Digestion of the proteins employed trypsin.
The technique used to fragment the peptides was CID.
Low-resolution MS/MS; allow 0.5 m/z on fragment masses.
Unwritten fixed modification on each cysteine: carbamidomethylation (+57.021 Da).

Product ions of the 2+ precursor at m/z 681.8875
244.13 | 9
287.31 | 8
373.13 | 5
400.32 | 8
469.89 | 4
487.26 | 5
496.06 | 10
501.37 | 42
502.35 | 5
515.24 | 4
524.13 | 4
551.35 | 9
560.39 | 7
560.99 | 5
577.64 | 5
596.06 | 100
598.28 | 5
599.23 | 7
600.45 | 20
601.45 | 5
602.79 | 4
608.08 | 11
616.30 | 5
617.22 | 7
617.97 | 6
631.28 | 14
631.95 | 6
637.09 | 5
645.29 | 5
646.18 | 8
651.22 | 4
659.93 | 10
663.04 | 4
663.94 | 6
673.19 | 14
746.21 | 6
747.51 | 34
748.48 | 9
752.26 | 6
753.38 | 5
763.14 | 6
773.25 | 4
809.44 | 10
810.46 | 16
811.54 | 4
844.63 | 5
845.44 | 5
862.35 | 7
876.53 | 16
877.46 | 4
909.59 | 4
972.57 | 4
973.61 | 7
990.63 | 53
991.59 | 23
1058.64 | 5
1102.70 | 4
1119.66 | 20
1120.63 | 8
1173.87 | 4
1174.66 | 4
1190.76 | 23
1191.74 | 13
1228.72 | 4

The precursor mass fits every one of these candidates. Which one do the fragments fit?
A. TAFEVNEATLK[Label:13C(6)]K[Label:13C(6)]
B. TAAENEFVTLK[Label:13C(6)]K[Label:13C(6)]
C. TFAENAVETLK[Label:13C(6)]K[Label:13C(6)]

Best fit: B
Per candidate, the matched b and y ions number 7 for A, 19 for B and 5 for C.

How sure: very likely
Explained peaks: 596.06 -> y10++; 990.63 -> y8; 501.37 -> y4; 747.51 -> y6; 1190.76 -> y10; 991.59 -> y8 13C; 1119.66 -> y9; 600.45 -> y5; 876.53 -> y7; 631.28 -> y11++; 673.19 -> parent-H2O++; 1191.74 -> y10 13C; 496.06 -> y8++; 244.13 -> b3; 748.48 -> y6 13C; 551.35 -> y9-H2O++; 287.31 -> y2; 1120.63 -> y9 13C; 400.32 -> y3; 599.23 -> b6-NH3; 560.39 -> y9++; 862.35 -> b8; 973.61 -> y8-NH3; 746.21 -> b7-NH3; 1058.64 -> b10-H2O; 598.28 -> b6-H2O; 373.13 -> b4; 502.35 -> y4 13C; 487.26 -> b5; 616.30 -> b6; 601.45 -> y5 13C; 877.46 -> y7 13C; 1102.70 -> y9-NH3; 972.57 -> y8-H2O